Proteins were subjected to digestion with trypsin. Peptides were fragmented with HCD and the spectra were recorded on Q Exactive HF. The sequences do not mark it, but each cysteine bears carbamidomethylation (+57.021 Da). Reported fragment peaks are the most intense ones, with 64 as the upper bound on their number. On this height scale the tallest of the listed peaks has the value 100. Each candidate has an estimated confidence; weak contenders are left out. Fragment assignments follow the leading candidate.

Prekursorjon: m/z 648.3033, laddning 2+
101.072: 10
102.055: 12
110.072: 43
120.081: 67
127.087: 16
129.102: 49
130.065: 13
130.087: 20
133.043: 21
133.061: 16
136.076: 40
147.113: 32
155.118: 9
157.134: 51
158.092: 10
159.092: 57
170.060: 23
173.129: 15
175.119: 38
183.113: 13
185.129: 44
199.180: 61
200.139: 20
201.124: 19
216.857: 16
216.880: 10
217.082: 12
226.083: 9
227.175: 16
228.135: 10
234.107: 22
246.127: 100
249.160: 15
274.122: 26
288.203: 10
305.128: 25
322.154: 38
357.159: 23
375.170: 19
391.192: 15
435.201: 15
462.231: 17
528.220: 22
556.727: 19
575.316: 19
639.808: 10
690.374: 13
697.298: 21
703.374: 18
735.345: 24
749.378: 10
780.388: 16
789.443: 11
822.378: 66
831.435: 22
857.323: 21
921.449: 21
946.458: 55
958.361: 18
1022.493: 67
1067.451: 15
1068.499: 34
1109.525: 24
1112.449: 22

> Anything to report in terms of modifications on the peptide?
No, none.

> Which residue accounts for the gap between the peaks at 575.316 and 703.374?
With a residue mass of 128.059, glutamine (Q) matches the gap of 128.058.

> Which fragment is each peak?
175.119  y1
391.192  y3
462.231  y4
575.316  y5
703.374  y6
831.435  y7
946.458  y8
1109.525  y9
158.092  y1-NH3
322.154  a2
101.072  imm. Q
102.055  imm. E
136.076  imm. Y
159.092  imm. W

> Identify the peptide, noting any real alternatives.
WYDQQLASER
ID confidence: very high, 99%